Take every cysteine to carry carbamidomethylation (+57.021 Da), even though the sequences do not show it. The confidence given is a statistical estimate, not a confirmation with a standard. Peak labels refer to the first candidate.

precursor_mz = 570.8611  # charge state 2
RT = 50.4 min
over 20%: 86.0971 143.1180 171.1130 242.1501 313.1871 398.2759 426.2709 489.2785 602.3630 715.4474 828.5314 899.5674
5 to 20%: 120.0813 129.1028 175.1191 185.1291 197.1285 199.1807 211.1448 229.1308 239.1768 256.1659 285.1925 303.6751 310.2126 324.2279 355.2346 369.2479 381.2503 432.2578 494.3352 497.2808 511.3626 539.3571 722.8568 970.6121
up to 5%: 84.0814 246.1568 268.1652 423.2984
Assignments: 175.1191 -> y1, 246.1568 -> y2, 432.2578 -> y4, 489.2785 -> y5, 602.3630 -> y6, 715.4474 -> y7, 828.5314 -> y8, 899.5674 -> y9, 970.6121 -> y10, 171.1130 -> b2, 242.1501 -> b3, 313.1871 -> b4, 426.2709 -> b5, 539.3571 -> b6, 229.1308 -> y2-NH3, 143.1180 -> a2, 285.1925 -> a4, 398.2759 -> a5, 511.3626 -> a6, 185.1291 -> internal LA, 256.1659 -> internal LAA, 369.2479 -> internal LAAL, 86.0971 -> immonium L/I
Candidate: GLAALLIGSVAR (99%)
PTMs: none
Molecular formula: C51H93N15O14
Monoisotopic mass: 1139.7026 Da
Intensity explained: 86%
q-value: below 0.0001
Precursor neutral mass: 1139.708 Da

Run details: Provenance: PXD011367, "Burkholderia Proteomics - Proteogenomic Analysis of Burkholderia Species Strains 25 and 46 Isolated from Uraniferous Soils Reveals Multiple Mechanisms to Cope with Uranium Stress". The sample under study is from Burkholderia sp. H5.7(2011). Conditions of this sample: strain: SRS-46; genome: SAMN08567954; material: cells; treatment: untreated (no uranium); dose: 0 µM uranium; time: 1 day; medium: 4 M medium with 0.04% yeast extract. Digestion protease: trypsin. Spectra from Q Exactive.